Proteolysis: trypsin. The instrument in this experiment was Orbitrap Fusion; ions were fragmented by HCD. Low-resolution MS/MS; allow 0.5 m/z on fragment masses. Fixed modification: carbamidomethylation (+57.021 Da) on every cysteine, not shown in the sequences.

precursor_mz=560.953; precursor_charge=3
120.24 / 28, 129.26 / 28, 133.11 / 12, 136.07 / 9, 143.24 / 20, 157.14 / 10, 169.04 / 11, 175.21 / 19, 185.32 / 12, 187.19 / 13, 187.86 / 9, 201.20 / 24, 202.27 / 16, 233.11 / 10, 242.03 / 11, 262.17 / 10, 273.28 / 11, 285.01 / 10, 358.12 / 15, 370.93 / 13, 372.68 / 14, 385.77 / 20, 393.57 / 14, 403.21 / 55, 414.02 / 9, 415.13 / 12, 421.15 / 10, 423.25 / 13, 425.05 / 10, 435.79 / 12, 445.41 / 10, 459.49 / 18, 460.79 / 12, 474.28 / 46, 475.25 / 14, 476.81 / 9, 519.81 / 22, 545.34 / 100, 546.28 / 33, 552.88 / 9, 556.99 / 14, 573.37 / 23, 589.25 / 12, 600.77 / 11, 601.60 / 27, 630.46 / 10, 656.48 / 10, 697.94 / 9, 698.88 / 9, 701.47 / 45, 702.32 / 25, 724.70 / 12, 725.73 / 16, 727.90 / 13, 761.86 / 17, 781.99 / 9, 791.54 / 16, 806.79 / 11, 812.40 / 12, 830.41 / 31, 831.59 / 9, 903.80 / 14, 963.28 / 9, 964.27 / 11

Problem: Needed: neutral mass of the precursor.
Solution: Using (m/z − 1.00728) × 3, the mass is 1679.837 Da.

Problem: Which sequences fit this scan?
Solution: MEKFTTLEGVAAPMR (0.99)

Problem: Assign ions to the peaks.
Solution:
mz,ion
120.24,immonium F
157.14,y1-H2O
175.21,y1
233.11,a2
403.21,y3
474.28,y4
475.25,y4 isotope
545.34,y5
546.28,y5 isotope
573.37,y11++
701.47,y7
702.32,y7 isotope
830.41,y8
831.59,y8 isotope

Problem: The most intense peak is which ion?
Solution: m/z 545.34 is due to y5, that is, the last 5 residues (AAPMR), charge 1+.

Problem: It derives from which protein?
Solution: 3-isopropylmalate dehydratase small subunit (leuD, A9VZG4), residues 1 to 15.

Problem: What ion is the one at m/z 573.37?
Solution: For m/z 573.37, the assignment is y11++: the last 11 residues (TTLEGVAAPMR), charge 2+.

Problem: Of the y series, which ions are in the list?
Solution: y1, y3, y4, y5, y7, y8 and y11.